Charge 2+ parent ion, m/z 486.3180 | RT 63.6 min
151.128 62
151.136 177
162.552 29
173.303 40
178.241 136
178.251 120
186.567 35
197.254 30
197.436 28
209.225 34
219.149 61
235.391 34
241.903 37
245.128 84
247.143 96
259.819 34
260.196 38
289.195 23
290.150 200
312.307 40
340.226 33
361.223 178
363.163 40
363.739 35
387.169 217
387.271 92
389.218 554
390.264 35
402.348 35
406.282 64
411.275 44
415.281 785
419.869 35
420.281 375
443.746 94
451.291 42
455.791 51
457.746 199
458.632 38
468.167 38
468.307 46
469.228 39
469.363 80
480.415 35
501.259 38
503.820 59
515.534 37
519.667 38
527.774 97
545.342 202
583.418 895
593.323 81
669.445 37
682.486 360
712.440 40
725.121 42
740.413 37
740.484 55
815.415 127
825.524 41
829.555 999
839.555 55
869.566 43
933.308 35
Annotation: {"260.196": "y2", "583.418": "y5", "682.486": "y6", "829.555": "y7", "415.281": "y7 2+", "290.150": "b3", "389.218": "b4", "712.440": "b7", "825.524": "b8", "361.223": "a4", "219.149": "internal FV-CO", "247.143": "internal FV"}
Match: AAFVPLLLK 99%
PTMs: none
Formula: C49H82N10O10
Precursor error: -0.1 ppm
Bond coverage: 5 of 8
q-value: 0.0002
Protein match: Condensin complex subunit 1 (NCAPD2, Q15021)
Protein positions: 1012-1020

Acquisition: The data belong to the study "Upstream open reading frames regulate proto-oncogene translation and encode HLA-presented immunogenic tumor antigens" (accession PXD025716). Taxonomy: Homo sapiens. Conditions of this sample: material: CD34-enriched hematopoietic progenitor cells from mobilized blood; clinical group: benign (no hematological malignancy); extract: HLA class I peptides (W6/32 immunoaffinity); method: nano-LC-MS/MS, Orbitrap Fusion Lumos, CID, positive. Protease digestion: not performed. Spectra were acquired by CID fragmentation.